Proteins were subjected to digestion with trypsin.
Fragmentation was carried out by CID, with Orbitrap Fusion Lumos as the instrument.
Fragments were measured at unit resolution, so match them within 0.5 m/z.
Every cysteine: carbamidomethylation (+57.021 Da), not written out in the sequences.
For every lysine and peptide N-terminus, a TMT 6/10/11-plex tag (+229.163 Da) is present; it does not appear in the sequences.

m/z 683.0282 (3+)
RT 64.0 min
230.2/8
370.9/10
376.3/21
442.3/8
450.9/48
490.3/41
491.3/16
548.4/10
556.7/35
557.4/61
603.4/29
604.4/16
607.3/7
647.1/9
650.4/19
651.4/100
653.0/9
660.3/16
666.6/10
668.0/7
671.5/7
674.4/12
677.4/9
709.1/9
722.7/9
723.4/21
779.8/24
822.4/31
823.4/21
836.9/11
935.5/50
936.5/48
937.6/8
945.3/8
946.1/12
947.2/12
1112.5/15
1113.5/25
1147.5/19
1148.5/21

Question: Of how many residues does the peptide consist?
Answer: It contains 13 residues.

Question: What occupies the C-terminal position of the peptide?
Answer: Lysine, i.e. K.

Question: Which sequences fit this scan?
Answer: ETFSQIPDCHLNK (firm, 99%)

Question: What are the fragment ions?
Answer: 370.9 is y4^2, 376.3 is y1, 442.3 is b2-H2O, 450.9 is y5^2, 490.3 is y2, 491.3 is y2 M+1, 556.7 is y7^2, 603.4 is y3, 607.3 is b3, 677.4 is y9^2, 722.7 is b10^2, 779.8 is b11^2, 822.4 is b5, 935.5 is b6, 1112.5 is y7, 1147.5 is b8

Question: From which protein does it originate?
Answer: Zinc finger protein 101 (ZNF101, Q8IZC7), residues 81 to 93.